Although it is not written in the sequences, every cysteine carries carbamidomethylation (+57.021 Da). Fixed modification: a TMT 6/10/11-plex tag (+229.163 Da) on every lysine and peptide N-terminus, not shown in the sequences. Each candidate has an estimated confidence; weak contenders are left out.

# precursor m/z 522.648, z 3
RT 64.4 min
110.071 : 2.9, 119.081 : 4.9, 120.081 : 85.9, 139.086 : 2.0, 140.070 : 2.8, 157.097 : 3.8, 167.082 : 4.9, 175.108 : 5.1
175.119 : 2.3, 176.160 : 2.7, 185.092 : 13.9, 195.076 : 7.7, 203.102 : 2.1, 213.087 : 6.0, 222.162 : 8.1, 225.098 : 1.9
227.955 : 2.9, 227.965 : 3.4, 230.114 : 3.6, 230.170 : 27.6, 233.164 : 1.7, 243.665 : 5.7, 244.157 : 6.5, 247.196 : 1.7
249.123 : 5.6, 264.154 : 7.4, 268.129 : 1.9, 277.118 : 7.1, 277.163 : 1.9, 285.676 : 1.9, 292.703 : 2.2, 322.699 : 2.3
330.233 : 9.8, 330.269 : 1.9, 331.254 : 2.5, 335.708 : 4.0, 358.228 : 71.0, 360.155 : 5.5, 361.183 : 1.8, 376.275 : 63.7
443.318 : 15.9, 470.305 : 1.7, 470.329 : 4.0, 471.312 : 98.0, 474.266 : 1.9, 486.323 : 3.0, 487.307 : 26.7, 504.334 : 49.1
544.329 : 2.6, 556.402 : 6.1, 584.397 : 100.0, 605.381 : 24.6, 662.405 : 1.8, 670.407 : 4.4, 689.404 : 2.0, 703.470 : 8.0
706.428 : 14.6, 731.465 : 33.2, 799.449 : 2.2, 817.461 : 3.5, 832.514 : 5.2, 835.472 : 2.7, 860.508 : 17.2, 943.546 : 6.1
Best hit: QILFETTQK
Probability correct: 0.99
Alternatives: none
Modifications: only the fixed ones | Species: Drosophila melanogaster
Annotation: 376.28 y1, 504.33 y2, 605.38 y3, 706.43 y4, 835.47 y5, 358.23 b1, 471.31 b2, 584.40 b3, 731.47 b4, 860.51 b5, 486.32 y2-H2O, 487.31 y2-NH3, 244.16 y2-NH3++, 689.40 y4-NH3, 817.46 y5-H2O, 943.55 b6-H2O, 330.23 a1, 443.32 a2, 556.40 a3, 703.47 a4, 832.51 a5, 175.11 internal-TT-CO, 185.09 internal-TT-H2O, 203.10 internal-TT, 230.11 internal-TQ, 249.12 internal-FE-CO, 277.12 internal-FE, 120.08 imm(F), 230.17 intact tag

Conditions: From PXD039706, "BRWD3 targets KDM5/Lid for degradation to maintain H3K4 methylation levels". The biological material was derived from Drosophila melanogaster. Sample conditions: material: embryos; time: 18-24 h after egg laying; extract: anti-HA immunoprecipitation; mixed conditions: BRWD3-HA IP and Oregon-R control IP, 3 replicates each. Digestion was done with trypsin. Data were collected with HCD fragmentation on Orbitrap Fusion.